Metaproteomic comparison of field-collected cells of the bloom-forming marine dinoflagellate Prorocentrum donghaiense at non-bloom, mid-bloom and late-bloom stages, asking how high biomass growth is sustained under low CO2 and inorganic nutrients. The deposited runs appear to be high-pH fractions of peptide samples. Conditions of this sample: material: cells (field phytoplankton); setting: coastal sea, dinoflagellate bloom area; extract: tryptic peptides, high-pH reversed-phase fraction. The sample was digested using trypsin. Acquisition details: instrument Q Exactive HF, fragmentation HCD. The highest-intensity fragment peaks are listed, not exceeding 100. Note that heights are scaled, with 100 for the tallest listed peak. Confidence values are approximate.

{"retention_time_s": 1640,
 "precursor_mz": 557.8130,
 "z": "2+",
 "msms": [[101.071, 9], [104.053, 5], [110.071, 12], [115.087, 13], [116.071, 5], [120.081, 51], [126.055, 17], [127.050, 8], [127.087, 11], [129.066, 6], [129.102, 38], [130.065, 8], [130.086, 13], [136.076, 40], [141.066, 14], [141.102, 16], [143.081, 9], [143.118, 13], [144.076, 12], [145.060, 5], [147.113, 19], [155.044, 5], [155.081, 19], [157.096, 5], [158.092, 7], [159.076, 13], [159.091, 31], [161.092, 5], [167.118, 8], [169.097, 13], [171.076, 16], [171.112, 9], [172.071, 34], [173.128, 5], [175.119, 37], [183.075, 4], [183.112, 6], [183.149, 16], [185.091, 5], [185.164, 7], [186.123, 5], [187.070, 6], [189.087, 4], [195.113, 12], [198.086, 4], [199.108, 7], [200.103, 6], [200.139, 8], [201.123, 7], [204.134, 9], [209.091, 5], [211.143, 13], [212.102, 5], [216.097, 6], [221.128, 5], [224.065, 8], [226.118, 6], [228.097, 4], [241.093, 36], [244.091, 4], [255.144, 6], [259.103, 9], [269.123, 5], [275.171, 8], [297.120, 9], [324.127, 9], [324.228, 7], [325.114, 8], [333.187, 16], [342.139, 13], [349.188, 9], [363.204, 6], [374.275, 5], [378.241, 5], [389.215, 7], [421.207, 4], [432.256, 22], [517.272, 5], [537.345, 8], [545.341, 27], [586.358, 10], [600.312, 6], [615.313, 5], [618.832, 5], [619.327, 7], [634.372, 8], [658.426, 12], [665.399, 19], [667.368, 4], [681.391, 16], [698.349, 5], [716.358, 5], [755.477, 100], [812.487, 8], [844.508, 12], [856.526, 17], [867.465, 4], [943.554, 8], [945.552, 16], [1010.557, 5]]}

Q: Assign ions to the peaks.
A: 755.48 = y7, 175.12 = y1, 241.09 = b3-H2O, 172.07 = b2, 545.34 = y5, 432.26 = y4, 856.53 = y8, 333.19 = y3, 342.14 = b4-H2O, 658.43 = y6, 144.08 = a2, 259.10 = b3, 943.55 = y9, 324.23 = int(PLL), 158.09 = y1-NH3, 378.24 = y7^2, 155.04 = b2-NH3

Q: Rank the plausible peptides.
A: NGSTPLLVSAR
Probability: 0.99

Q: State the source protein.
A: Uncharacterized protein (PCOR1329_LOCUS22067, A0ABN9RN22, Prorocentrum cordatum), residues 156 to 166; it is shared, with other genes numbering 1.